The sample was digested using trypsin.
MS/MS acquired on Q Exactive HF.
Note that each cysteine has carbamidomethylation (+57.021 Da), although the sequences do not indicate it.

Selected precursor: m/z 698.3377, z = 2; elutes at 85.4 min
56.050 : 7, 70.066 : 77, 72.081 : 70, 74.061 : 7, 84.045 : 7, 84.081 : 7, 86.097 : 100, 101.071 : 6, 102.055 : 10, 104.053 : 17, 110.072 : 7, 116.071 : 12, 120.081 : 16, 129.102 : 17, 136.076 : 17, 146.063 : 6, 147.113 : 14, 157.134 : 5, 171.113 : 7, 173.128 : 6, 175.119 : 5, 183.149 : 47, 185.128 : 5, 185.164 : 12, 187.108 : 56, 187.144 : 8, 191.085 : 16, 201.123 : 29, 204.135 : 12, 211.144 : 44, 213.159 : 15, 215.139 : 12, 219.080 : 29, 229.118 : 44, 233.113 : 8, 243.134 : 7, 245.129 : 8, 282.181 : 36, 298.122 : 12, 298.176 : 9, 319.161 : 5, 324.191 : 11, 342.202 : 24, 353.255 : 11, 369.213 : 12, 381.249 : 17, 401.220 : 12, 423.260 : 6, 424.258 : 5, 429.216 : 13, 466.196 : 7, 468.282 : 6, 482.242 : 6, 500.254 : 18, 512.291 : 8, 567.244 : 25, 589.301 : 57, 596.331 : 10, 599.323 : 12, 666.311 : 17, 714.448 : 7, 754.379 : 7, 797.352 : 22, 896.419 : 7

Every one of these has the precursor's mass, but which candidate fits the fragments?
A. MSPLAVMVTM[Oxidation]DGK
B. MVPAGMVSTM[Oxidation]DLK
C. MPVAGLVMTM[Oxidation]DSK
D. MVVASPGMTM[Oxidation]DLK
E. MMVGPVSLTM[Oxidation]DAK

MSPLAVMVTM[Oxidation]DGK, option A.

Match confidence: 99%
Fragment ions: imm. L/I at 86.097, imm. P at 70.066, imm. V at 72.081, y11 2+ at 589.301, y2-NH3 at 187.108, internal PL-CO at 183.149, internal PL at 211.144, internal PLA at 282.181, internal VT at 201.123, b2 at 219.080, y5 at 567.244, y7 at 797.352, b5 at 500.254, y1-H2O at 129.102, y6 at 666.311, internal PLAV at 381.249, imm. M at 104.053, a2 at 191.085, y1 at 147.113, b4 at 429.216, internal SPLA at 369.213, a4 at 401.220, y2 at 204.135, b3-H2O at 298.122, b6 at 599.323, internal SPL at 298.176, internal PLAVM at 512.291, y4 at 466.196, imm. T at 74.061, y8 at 896.419, internal AV at 171.113, imm. K-NH3 at 84.081, internal VT-CO at 173.128, b5-H2O at 482.242, y3 at 319.161, internal LA at 185.128, internal LA-CO at 157.134